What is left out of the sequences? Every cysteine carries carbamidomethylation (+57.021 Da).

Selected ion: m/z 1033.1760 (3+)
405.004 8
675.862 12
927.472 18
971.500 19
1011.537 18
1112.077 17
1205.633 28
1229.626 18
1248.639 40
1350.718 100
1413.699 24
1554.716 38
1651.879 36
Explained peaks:
  1011.537 y8
  1350.718 y11 +PEI
  675.862 y11++
  1651.879 y14 +SVD
  1112.077 y20++
  1248.639 y22++ +SW
Assignment: [Acetyl]-M[Oxidation]EPVSSWGNTSLVSVDPEIHDLIEKEK, probability 0.60
Neutral mass: 3096.506 Da

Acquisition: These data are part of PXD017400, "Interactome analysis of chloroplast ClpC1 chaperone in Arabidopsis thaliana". The analysed material came from Arabidopsis thaliana. Conditions of this sample: material: rosette leaf, StrepTactin affinity eluate. The protease used was trypsin. Data acquired on Q Exactive.